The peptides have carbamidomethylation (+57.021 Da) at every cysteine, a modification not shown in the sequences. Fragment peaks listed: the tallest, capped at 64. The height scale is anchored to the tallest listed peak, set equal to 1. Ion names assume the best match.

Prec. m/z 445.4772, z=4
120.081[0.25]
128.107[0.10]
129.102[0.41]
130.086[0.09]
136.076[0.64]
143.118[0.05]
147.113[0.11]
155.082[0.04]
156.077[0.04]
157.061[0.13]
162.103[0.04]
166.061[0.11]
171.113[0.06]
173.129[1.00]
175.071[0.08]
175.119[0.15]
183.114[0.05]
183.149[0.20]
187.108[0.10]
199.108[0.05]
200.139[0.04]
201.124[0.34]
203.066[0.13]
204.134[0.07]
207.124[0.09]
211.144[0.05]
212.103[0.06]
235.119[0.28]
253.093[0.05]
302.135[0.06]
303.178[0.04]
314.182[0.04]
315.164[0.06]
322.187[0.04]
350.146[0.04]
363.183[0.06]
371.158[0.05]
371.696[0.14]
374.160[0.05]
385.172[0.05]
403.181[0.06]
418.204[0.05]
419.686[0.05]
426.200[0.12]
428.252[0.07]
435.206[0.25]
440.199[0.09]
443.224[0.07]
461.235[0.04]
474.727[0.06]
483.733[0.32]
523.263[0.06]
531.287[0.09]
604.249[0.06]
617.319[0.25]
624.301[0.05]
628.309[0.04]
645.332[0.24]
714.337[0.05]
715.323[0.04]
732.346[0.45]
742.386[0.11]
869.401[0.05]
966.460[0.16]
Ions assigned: 147.113 is y1, 617.319 is y5, 732.346 is y6, 869.401 is y7, 435.206 is y7 2+, 966.460 is y8, 483.733 is y8 2+, 201.124 is b2, 403.181 is b4, 129.102 is y1-H2O, 130.086 is y1-NH3, 715.323 is y6-NH3, 183.114 is b2-H2O, 385.172 is b4-H2O, 173.129 is a2, 302.135 is int. SDV, 350.146 is int. PHN(deam), 374.160 is int. GCR
Peptide call: SISDVTPIPHN(deam)GCRPK
P(correct): 0.90
Not ruled out: none in contention
Bonds covered: 7 of 15; Protein: Small ribosomal subunit protein uS11 (rpsK, Q73PK9); Protein positions: 106-121; Organism: Treponema denticola; Stretches of unproven order: S1-I2, S3-D4, V5-I8, G12-P15

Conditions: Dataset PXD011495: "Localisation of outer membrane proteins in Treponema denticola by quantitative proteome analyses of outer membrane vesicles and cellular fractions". Taxon: Treponema denticola ATCC 35405. Sample conditions: strain: ATCC 35405. Enzymatic digestion was performed using trypsin. Measured on Q Exactive (HCD).